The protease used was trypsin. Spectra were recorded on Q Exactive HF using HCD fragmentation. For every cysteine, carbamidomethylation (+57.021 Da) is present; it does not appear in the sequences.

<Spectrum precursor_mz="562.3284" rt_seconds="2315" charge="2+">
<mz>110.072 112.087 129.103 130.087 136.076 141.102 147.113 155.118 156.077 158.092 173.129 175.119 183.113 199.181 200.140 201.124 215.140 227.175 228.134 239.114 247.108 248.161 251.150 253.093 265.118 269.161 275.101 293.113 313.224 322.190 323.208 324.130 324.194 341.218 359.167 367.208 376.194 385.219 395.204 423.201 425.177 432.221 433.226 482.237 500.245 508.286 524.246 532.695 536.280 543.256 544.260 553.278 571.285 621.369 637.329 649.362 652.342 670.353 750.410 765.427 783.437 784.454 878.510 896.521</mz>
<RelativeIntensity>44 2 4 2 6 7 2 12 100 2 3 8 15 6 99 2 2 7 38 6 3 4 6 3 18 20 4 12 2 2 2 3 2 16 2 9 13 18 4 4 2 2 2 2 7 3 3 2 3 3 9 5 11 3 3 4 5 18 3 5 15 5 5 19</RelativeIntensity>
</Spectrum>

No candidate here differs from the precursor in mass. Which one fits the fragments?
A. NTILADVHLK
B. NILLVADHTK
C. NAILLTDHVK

Candidate B, NILLVADHTK. b and y ions matched: 1 for A, 10 for B and 1 for C.

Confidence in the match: 99%
Matched peaks: 200.14 is a2, 110.07 is immonium H, 228.13 is b2, 896.52 is y8, 385.22 is y3, 670.35 is y6, 341.22 is b3, 783.44 is y7, 571.29 is y5, 367.21 is y3-H2O, 227.18 is internal-IL, 500.25 is y4, 199.18 is internal-IL-CO, 239.11 is internal-HT, 878.51 is y8-H2O, 765.43 is y7-H2O, 553.28 is y5-H2O, 652.34 is y6-H2O, 248.16 is y2, 129.10 is y1-H2O, 423.20 is internal-VADH, 324.13 is internal-ADH, 253.09 is internal-DH, 425.18 is internal-ADHT, 482.24 is y4-H2O, 323.21 is b3-H2O, 324.19 is b3-NH3, 147.11 is y1, 313.22 is a3, 130.09 is y1-NH3